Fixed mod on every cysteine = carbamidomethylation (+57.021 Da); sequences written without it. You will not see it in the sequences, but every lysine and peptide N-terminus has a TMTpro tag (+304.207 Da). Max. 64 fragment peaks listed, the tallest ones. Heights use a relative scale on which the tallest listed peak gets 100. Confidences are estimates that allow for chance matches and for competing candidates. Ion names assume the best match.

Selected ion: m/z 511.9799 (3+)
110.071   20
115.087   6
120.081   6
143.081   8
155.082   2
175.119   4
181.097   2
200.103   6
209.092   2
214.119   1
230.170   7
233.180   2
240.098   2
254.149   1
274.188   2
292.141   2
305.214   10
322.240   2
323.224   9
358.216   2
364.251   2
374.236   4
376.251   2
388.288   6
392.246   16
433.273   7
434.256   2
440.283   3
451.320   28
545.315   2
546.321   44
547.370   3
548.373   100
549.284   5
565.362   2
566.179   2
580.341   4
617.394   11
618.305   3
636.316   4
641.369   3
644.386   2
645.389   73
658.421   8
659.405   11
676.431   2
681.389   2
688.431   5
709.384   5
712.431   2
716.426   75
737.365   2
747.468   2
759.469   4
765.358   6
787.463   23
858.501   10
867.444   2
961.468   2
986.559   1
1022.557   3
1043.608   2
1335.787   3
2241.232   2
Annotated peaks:
451.32,y1 +K
548.37,y2 +P
676.43,y3 +Q
747.47,y4 +A
374.24,y4++
392.25,b1 +S
546.32,b3 +PG
645.39,b4 +V
716.43,b5 +A
787.46,b6 +A
858.50,b7 +A
986.56,b8 +Q
658.42,y3-H2O
659.41,y3-NH3
364.25,a1
617.39,a4
688.43,a5
759.47,a6
115.09,internal AA-CO
143.08,internal AA
155.08,internal PG
200.10,internal AQ
214.12,internal AAA
254.15,internal PGV
305.21,intact tag
Sequence: SPGVAAAQPK
Match confidence: near certain
Close rivals: nothing close
Theoretical neutral mass: 1532.9172 Da
Error: +0.5 ppm
Explained intensity: 76%
Cleavages seen: 8 of 9
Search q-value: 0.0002
Protein match: Electrogenic aspartate/glutamate antiporter SLC25A12, mitochondrial (Slc25a12, F1LX07)
Position in protein: 661-670
Measured neutral mass: 1532.918 Da
Residues the ladder does not order: P2-G3

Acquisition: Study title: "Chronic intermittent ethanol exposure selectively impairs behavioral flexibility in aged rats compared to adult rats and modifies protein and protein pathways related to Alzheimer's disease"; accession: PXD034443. Taxon: Rattus norvegicus. Conditions of this sample: material: hippocampus; time: young adult (8 weeks old at start); tmt mix: ethanol gavage and water gavage rats; fraction: 8. Peptides were generated by digestion with trypsin. Instrument: Q Exactive HF.